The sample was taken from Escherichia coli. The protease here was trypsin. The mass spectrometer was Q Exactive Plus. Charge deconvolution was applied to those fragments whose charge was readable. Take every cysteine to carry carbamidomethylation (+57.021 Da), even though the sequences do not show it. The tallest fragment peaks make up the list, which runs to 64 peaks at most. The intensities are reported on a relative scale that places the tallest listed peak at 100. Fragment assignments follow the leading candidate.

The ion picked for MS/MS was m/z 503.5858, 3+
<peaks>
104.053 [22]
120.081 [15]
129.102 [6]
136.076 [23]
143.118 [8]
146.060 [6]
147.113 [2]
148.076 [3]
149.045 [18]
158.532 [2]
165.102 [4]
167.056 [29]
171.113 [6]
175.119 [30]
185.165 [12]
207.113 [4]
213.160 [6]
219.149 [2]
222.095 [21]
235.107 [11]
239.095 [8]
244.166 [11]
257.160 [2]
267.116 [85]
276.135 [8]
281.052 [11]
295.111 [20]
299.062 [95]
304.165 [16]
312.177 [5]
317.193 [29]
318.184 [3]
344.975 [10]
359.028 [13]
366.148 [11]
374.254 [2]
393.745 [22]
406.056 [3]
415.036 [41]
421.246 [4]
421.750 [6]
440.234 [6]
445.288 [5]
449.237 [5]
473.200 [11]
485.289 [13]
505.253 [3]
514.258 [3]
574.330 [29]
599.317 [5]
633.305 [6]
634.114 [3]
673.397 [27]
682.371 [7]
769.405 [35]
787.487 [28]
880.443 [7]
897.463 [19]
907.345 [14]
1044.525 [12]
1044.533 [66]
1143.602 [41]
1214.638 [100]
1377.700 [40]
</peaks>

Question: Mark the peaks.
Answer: 175.119 y1, 312.177 y2, 440.234 y3, 682.371 y6, 769.405 y7, 897.463 y8, 449.237 y8++, 1044.533 y9, 1143.602 y10, 1214.638 y11, 1377.700 y12, 295.111 b2, 366.148 b3, 880.443 y8-NH3, 514.258 y9-NH3++, 267.116 a2, 143.118 internal AV-CO, 171.113 internal AV, 207.113 internal YA-CO, 235.107 internal YA, 257.160 internal KQ, 276.135 internal FQ, 104.053 immonium M, 120.081 immonium F, 136.076 immonium Y

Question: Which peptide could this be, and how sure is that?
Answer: MYAVFQSGGKQHR
Est. probability: 0.99

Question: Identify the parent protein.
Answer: Large ribosomal subunit protein bL21 (rplU, P0AG49), residues 1 to 13.